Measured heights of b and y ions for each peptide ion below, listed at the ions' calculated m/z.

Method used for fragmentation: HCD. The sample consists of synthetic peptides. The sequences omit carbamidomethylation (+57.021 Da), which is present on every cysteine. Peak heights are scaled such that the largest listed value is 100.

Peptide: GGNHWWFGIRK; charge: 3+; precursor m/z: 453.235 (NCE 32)
473.319 | 100 = y4 / 620.388 | 46 = y5 / 552.231 | 15 = b5 / 366.152 | 11 = b4 / 738.311 | 11 = b6 /
310.698 | 10 = y5++ / 416.298 | 9 = y3 / 237.163 | 8 = y4++ / 806.467 | 6 = y6 / 115.050 | 5 = b2 /
147.113 | 5 = y1 / 303.214 | 5 = y2 / 369.659 | 4 = b6++ / 565.306 | 4 = y8++ / 992.547 | 3 = y7 /
496.777 | 2 = y7++ / 403.737 | 1 = y6++ / 606.297 | 1 = b10++

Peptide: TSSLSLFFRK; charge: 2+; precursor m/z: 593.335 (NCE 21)
499.295 | 100 = y8++ / 797.467 | 85 = y6 / 597.351 | 61 = y4 / 710.435 | 39 = y5 / 542.811 | 35 = y9++ /
997.583 | 33 = y8 / 189.087 | 25 = b2 / 1039.557 | 16 = b9 / 147.113 | 15 = y1 / 450.282 | 15 = y3 /
276.119 | 13 = b3 / 910.551 | 13 = y7 / 455.779 | 11 = y7++ / 476.235 | 11 = b5 / 303.214 | 10 = y2 /
520.282 | 10 = b9++ / 589.319 | 10 = b6 / 389.203 | 9 = b4

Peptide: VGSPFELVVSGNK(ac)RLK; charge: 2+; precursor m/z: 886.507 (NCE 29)
943.568 | 100 = y8 / 764.946 | 87 = y13++ / 844.500 | 84 = y7 / 1042.637 | 74 = y9 / 1155.721 | 50 = y10 /
757.468 | 34 = y6 / 808.462 | 33 = y14++ / 730.377 | 22 = b7 / 1284.763 | 22 = y11 / 836.973 | 19 = y15++ /
829.445 | 18 = b8 / 617.293 | 12 = b6 / 147.113 | 9 = y1 / 488.250 | 9 = b5 / 716.420 | 5 = y12++ /
1431.832 | 5 = y12 / 157.097 | 4 = b2 / 416.298 | 4 = y3 / 813.454 | 4 = b15++ / 928.514 | 4 = b9 /
642.885 | 3 = y11++ / 244.129 | 2 = b3 / 260.197 | 2 = y2

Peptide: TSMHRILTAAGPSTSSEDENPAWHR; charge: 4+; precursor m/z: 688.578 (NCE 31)
666.347 | 100 = y5 / 570.303 | 46 = b11++ / 498.257 | 44 = y3 / 333.677 | 39 = y5++ / 312.178 | 38 = y2 /
835.364 | 38 = y15++ / 175.119 | 32 = y1 / 1139.599 | 31 = b11 / 541.792 | 30 = b10++ / 780.390 | 28 = y6 /
420.231 | 25 = b7++ / 470.755 | 22 = b8++ / 1024.459 | 20 = y8 / 806.853 | 19 = y14++ / 1082.578 | 19 = b10 /
506.274 | 18 = b9++ / 569.294 | 18 = y4 / 189.087 | 17 = b2 / 909.433 | 16 = y7 / 1011.540 | 16 = b9 /
870.882 | 15 = y16++ / 726.372 | 14 = b6 / 839.456 | 14 = b7 / 664.287 | 13 = y11++ / 363.689 | 12 = b6++ /
662.346 | 12 = b13++ / 714.811 | 12 = y12++ / 758.327 | 12 = y13++ / 613.287 | 11 = b5 / 921.936 | 11 = b18++ /
1240.534 | 11 = y10 / 906.401 | 10 = y17++ / 1153.502 | 10 = y9 / 538.238 | 9 = y14+++ / 307.147 | 8 = b5++ /
1327.566 | 8 = y11 / 390.699 | 7 = y6++ / 756.385 | 6 = b15++ / 986.457 | 6 = b19++ / 1043.479 | 6 = b20++ /
1428.614 | 6 = y12

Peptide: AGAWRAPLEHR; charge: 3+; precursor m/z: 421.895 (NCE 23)
596.820 | 100 = y10++ / 568.310 | 52 = y9++ / 532.791 | 42 = y8++ / 129.066 | 12 = b2 / 441.220 | 11 = y3 /
312.178 | 9 = y2 / 439.751 | 8 = y7++ / 326.182 | 6 = y5++ / 355.690 | 5 = b7++ / 554.305 | 5 = y4 /
613.320 | 5 = b6 / 200.103 | 4 = b3 / 651.357 | 4 = y5 / 175.119 | 3 = y1 / 307.164 | 3 = b6++ /
271.645 | 2 = b5++ / 412.232 | 2 = b8++ / 542.283 | 2 = b5 / 156.593 | 1 = y2++

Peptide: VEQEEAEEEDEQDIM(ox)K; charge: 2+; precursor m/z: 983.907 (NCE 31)
294.148 | 100 = y2 / 229.118 | 77 = b2 / 357.177 | 77 = b3 / 1352.552 | 76 = y11 / 522.259 | 63 = y4 /
1152.473 | 59 = y9 / 1281.515 | 58 = y10 / 407.232 | 51 = y3 / 894.387 | 44 = y7 / 1023.430 | 43 = y8 /
486.219 | 42 = b4 / 779.360 | 36 = y6 / 615.262 | 27 = b5 / 147.113 | 24 = y1 / 686.299 | 22 = b6 /
1481.595 | 22 = y12 / 650.318 | 18 = y5

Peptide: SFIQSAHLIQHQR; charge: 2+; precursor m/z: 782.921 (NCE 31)
931.522 | 100 = y7 / 1089.591 | 86 = y9 / 235.108 | 79 = b2 / 794.463 | 76 = y6 / 681.379 | 68 = y5 /
568.295 | 64 = y4 / 1217.650 | 54 = y10 / 665.871 | 47 = y11++ / 1002.559 | 46 = y8 / 440.236 | 40 = y3 /
609.329 | 32 = y10++ / 303.178 | 31 = y2 / 771.378 | 30 = b7 / 348.192 | 27 = b3 / 175.119 | 25 = y1 /
545.299 | 24 = y9++ / 884.462 | 22 = b8 / 997.547 | 21 = b9 / 466.265 | 17 = y7++ / 1125.605 | 11 = b10 /
501.783 | 9 = y8++ / 1330.734 | 9 = y11 / 739.405 | 8 = y12++ / 476.250 | 7 = b4 / 634.320 | 7 = b6 /
1262.664 | 4 = b11

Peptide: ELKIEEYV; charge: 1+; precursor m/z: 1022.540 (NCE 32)
484.313 | 100 = b4 / 613.356 | 52 = b5 / 371.229 | 49 = b3 / 742.398 | 39 = b6 / 243.134 | 28 = b2 /
905.461 | 25 = b7 / 780.414 | 23 = y6 / 281.150 | 8 = y2 / 118.086 | 4 = y1 / 893.498 | 4 = y7 /
539.235 | 3 = y4

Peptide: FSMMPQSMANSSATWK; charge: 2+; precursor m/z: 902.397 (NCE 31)
1307.605 | 100 = y12 / 654.306 | 57 = y12++ / 366.148 | 34 = b3 / 1082.494 | 33 = y10 / 864.421 | 19 = y8 /
235.108 | 14 = b2 / 995.461 | 13 = y9 / 793.384 | 11 = y7 / 333.192 | 8 = y2 / 434.240 | 8 = y3 /
1210.552 | 8 = y11 / 679.341 | 7 = y6 / 147.113 | 6 = y1 / 592.309 | 6 = y5 / 719.826 | 6 = y13++ /
1438.645 | 5 = y13 / 497.189 | 2 = b4 / 785.347 | 2 = y14++ / 940.373 | 2 = b8

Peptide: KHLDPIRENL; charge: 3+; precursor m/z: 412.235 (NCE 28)
552.301 | 100 = b9++ / 741.425 | 100 = y6 / 247.640 | 90 = b4++ / 531.289 | 85 = y4 / 494.272 | 64 = b4 /
371.216 | 39 = y6++ / 132.102 | 38 = y1 / 266.161 | 33 = b2 / 495.280 | 33 = b8++ / 644.373 | 28 = y5 /
379.245 | 27 = b3 / 296.166 | 12 = b5++ / 553.801 | 12 = y9++ / 591.325 | 8 = b5 / 430.759 | 3 = b7++ /
856.452 | 3 = y7

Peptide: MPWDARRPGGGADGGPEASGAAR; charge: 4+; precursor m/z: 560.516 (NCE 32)
741.339 | 100 = b15++ / 461.247 | 32 = y5 / 532.284 | 25 = y6 / 374.215 | 20 = y4 / 854.386 | 20 = b17++ /
684.317 | 12 = b13++ / 661.326 | 10 = y7 / 712.828 | 7 = b14++ / 379.693 | 6 = y8++ / 175.119 | 4 = y1 /
317.193 | 3 = y3 / 889.905 | 3 = b18++ / 231.127 | 2 = y5++ / 246.156 | 2 = y2 / 475.554 | 2 = b14+++ /
494.562 | 2 = b15+++ / 703.339 | 2 = y22+++ / 494.906 | 1 = y17+++ / 530.207 | 1 = b4 / 570.619 | 1 = y19+++ /
789.865 | 1 = b16++

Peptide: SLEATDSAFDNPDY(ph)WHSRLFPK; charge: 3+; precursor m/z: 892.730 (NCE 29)
201.123 | 100 = b2 / 244.166 | 64 = y2 / 330.166 | 57 = b3 / 820.375 | 54 = y12++ / 1030.457 | 48 = y16++ /
1174.013 | 43 = y19++ / 951.422 | 41 = y14++ / 763.353 | 38 = y11++ / 1138.494 | 38 = y18++ / 986.941 | 35 = y15++ /
1087.970 | 31 = y17++ / 391.234 | 23 = y3 / 401.203 | 21 = b4 / 747.451 | 21 = y6 / 877.888 | 21 = y13++ /
884.510 | 18 = y7 / 1070.589 | 14 = y8 / 1238.534 | 10 = y20++ / 1313.619 | 10 = y9 / 147.113 | 8 = y1 /
1525.699 | 7 = y11

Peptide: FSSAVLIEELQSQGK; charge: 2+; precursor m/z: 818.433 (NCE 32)
1144.621 | 100 = y10 / 1031.537 | 91 = y9 / 918.453 | 88 = y8 / 419.225 | 63 = y4 / 789.410 | 33 = y7 /
660.367 | 32 = y6 / 393.177 | 29 = b4 / 547.283 | 29 = y5 / 1243.689 | 26 = y11 / 492.245 | 23 = b5 /
204.134 | 19 = y2 / 235.108 | 19 = b2 / 332.193 | 15 = y3 / 605.329 | 15 = b6 / 322.140 | 11 = b3 /
1401.758 | 8 = y13 / 1314.726 | 6 = y12 / 147.113 | 4 = y1 / 718.413 | 4 = b7 / 516.272 | 2 = y9++ /
976.499 | 2 = b9 / 1488.790 | 2 = y14 / 847.456 | 1 = b8

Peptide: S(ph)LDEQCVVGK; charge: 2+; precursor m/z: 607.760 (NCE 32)
204.134 | 100 = y2 / 934.430 | 70 = y8 / 819.403 | 58 = y7 / 303.203 | 49 = y3 / 562.302 | 35 = y5 /
690.360 | 32 = y6 / 147.113 | 20 = y1 / 402.271 | 17 = y4 / 281.090 | 8 = b2 / 1047.514 | 5 = y9